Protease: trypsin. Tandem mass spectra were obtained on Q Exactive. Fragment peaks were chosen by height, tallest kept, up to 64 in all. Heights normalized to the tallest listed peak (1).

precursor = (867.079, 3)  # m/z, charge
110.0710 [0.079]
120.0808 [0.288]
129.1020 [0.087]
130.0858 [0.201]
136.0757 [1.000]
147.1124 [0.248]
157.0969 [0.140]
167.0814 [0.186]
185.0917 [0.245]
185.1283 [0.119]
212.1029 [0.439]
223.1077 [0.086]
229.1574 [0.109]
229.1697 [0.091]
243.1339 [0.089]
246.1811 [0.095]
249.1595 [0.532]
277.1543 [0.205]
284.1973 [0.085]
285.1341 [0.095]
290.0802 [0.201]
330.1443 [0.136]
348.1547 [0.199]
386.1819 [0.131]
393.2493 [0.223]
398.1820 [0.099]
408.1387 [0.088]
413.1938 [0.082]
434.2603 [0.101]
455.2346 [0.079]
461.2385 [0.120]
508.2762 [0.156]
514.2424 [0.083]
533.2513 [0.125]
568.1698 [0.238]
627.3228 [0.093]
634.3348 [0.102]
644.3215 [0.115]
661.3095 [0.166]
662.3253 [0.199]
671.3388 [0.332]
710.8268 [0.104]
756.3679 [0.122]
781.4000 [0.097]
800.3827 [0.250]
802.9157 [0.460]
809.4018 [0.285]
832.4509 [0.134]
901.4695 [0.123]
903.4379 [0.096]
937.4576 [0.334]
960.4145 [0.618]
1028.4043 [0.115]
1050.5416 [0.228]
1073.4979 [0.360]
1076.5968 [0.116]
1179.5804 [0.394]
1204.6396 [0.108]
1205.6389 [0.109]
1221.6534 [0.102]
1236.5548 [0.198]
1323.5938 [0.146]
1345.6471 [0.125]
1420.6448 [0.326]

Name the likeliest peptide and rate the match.
LYFTHFQLEPSYLC(+57.02)EYDFVK
Est. probability: 0.99
Runners-up: none

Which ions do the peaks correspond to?
ion	m/z
immonium H	110.0710
immonium F	120.0808
y1-H2O	129.1020
y1-NH3	130.0858
immonium Y	136.0757
y1	147.1124
PS-CO internal	157.0969
PS-H2O internal	167.0814
PS internal	185.0917
y2-NH3	229.1574
LE internal	243.1339
y2	246.1811
a2	249.1595
b2	277.1543
HF internal	285.1341
C(+57.02)E internal	290.0802
PSY-H2O internal	330.1443
PSY internal	348.1547
FTH internal	386.1819
y3	393.2493
EYD internal	408.1387
HFQ internal	413.1938
PSYL internal	461.2385
y4	508.2762
THFQ internal	514.2424
FTHF internal	533.2513
C(+57.02)EYD internal	568.1698
a5	634.3348
b5-H2O	644.3215
b5	662.3253
y5	671.3388
y11^2	710.8268
a6	781.4000
y6	800.3827
b6	809.4018
b7	937.4576
y7	960.4145
b8	1050.5416
y8	1073.4979
b9	1179.5804
y9	1236.5548
y10	1323.5938
b11-H2O	1345.6471
y11	1420.6448

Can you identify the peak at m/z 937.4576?
The ion b7 gives the peak at m/z 937.4576; it corresponds to the first 7 residues (LYFTHFQ), charge 1+.

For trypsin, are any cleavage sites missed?
No site was missed.

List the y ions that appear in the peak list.
y1, y2, y3, y4, y5, y6, y7, y8, y9, y10 and y11.